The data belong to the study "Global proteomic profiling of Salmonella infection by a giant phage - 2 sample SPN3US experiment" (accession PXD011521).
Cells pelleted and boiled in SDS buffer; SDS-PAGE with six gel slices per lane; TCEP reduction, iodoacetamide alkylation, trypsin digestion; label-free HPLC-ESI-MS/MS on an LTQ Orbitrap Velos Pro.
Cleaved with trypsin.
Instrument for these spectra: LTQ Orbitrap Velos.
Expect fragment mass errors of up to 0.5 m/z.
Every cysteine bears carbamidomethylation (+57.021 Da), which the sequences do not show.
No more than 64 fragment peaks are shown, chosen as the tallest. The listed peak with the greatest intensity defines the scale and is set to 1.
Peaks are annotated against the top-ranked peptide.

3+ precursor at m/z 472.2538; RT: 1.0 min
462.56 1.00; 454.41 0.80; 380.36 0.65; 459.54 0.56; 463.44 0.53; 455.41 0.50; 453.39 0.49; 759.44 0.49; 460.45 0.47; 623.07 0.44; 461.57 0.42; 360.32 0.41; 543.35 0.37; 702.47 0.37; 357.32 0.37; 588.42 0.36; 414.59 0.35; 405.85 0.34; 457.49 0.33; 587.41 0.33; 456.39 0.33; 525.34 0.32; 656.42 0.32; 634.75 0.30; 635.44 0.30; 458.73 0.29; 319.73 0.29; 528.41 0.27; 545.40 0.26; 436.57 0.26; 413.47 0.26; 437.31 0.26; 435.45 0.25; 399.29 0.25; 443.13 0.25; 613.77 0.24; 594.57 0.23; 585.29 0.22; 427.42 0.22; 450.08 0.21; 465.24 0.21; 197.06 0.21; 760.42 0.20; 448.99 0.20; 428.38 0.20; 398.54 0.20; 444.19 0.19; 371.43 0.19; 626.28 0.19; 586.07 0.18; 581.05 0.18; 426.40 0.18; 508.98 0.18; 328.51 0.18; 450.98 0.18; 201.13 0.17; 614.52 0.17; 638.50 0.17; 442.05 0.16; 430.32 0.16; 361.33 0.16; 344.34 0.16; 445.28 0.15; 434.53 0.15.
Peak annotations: 357.32 b8^2; 360.32 y3; 380.36 y7^2; 399.29 b4; 508.98 y10^2; 525.34 b6-H2O; 528.41 b11^2; 543.35 b6; 585.29 b12^2; 587.41 y5; 623.07 y12^2; 656.42 b7; 702.47 y6; 759.44 y7; 760.42 y7 M+1
Call: VAN[Deamidated]LGSLGDQVNVK
How sure: 95%
Calculated mass: 1413.7464 Da | Precursor error: -4.8 ppm | Backbone bonds with an ion: 8 of 13 | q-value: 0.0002 | Precursor neutral mass: 1413.740 Da | Residues the ladder does not order: V1-A2, N3-L4, G5-S6, Q10-V11, V13-K14